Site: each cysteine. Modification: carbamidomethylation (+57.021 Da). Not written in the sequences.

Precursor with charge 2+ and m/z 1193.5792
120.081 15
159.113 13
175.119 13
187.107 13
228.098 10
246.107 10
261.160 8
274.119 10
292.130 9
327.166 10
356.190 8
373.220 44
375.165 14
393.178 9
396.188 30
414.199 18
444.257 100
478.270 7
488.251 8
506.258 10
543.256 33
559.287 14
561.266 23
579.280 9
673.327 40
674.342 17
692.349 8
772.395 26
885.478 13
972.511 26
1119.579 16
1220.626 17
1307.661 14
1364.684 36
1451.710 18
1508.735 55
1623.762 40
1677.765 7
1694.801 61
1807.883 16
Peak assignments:
* 120.08 = immonium F
* 159.11 = a2
* 175.12 = y1
* 187.11 = b2
* 228.10 = internal-TGS-H2O
* 246.11 = internal-TGS
* 261.16 = internal-FI
* 274.12 = internal-GSF-H2O
* 292.13 = internal-GSF
* 327.17 = b4-H2O
* 356.19 = y3-NH3
* 373.22 = y3
* 393.18 = internal-TGSF
* 414.20 = b5-H2O
* 444.26 = y4
* 559.29 = y5
* 561.27 = b6-H2O
* 579.28 = b6
* 673.33 = y6
* 772.40 = y7
* 885.48 = y8
* 972.51 = y9
* 1119.58 = y10
* 1220.63 = y11
* 1307.66 = y12
* 1364.68 = y13
* 1451.71 = y14
* 1508.74 = y15
* 1623.76 = y16
* 1677.77 = y17-NH3
* 1694.80 = y17
* 1807.88 = y18
Proposed peptide: SVTGSFIADGSGSTFSLVNDAPTR
P(correct): 99%
Elemental formula: C102H160N28O38 | Theoretical neutral mass: 2385.1448 Da | Mass error: -0.4 ppm | Share of listed intensity explained: 85% | Bond coverage: 18 of 23 | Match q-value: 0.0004 | Protein: Autotransporter domain-containing protein (A1356_18715, A0AA91DA00) | Neutral mass: 2385.144 Da

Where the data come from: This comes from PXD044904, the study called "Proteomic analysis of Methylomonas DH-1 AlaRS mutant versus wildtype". The specimen is from Methylomonas sp. Cell lysate proteins (100 µg) in TEAB reduced with DTT, alkylated with IAA, trypsin-digested, desalted on Oasis HLB; nanoLC on PepMap C18 50 cm, 130 min gradient; Q Exactive Plus positive mode, data-dependent top 12. Sample details: strain: DH-1; material: cells; medium: nitrate mineral salts medium with 20% methane. Digestion: trypsin. Acquired on Q Exactive Plus with HCD.